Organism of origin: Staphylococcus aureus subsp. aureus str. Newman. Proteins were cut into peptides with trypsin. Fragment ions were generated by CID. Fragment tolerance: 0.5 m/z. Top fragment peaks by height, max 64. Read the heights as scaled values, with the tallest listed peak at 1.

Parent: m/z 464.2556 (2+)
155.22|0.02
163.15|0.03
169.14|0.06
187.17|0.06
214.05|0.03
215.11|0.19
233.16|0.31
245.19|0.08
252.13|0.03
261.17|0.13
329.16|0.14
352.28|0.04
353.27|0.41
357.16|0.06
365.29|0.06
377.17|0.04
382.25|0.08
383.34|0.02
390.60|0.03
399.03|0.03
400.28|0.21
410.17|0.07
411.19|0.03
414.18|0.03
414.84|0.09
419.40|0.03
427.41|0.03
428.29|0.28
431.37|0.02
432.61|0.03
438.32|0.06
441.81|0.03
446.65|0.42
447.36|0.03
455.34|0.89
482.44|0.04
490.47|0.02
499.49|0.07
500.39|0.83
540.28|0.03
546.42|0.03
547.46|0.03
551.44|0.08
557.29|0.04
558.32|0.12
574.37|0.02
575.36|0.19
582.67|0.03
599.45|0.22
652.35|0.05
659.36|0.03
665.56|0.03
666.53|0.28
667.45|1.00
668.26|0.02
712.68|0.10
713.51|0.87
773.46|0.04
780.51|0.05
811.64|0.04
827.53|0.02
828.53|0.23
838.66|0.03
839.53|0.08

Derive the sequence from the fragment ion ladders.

Neutral precursor mass: 926.497 Da, from m/z 464.2556 at charge 2+.

The y series goes from the C-terminus, and its starting value is water plus a proton (19.018):
y(n) 155.22: +136.20 = unidentified residues
y(n) 353.27: +198.05 = a gap, perhaps P + T, or V + V
y(n) 500.39: +147.12 = F
y(n) 599.45: +99.06 = V
y(n) 713.51: +114.06 = N
y(n) 828.53: +115.02 = D
The whole peptide (MH+) lies 98.97 above the last y ion, matching V

For the b series, read from the N-terminus and start from a proton (1.007):
b2 215.11: +214.10 = a gap, perhaps D + V, or L/I + T
b3 329.16: +114.05 = N
b4 428.29: +99.13 = V
b5 575.36: +147.07 = F
b7 773.46: +198.10 = a gap, perhaps P + T, or V + V
MH+ - H2O - last b ion: 136.03 = unidentified residues

Together the steps give VDNVF(198.10 Da)(136.20 Da), with each open stretch written as its mass.

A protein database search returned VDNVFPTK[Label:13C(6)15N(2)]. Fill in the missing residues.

The gap of 198.10 is PT, calculated 198.100.
The gap of 136.20 is K[Label:13C(6)15N(2)], calculated 136.109.
The whole peptide comes to 926.495 Da, against 926.497 measured.

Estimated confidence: very strong, 99%
Peak labels: y1 = 155.22 | a2 = 187.17 | b2 = 215.11 | b3 = 329.16 | y3 = 353.27 | a4 = 400.28 | y7^2+ = 414.84 | b4 = 428.29 | precursor-18^2+ = 455.34 | y4-18 = 482.44 | y4 = 500.39 | b5-18 = 557.29 | b5-17 = 558.32 | b5 = 575.36 | y5 = 599.45 | y6 = 713.51 | b7 = 773.46 | y7 = 828.53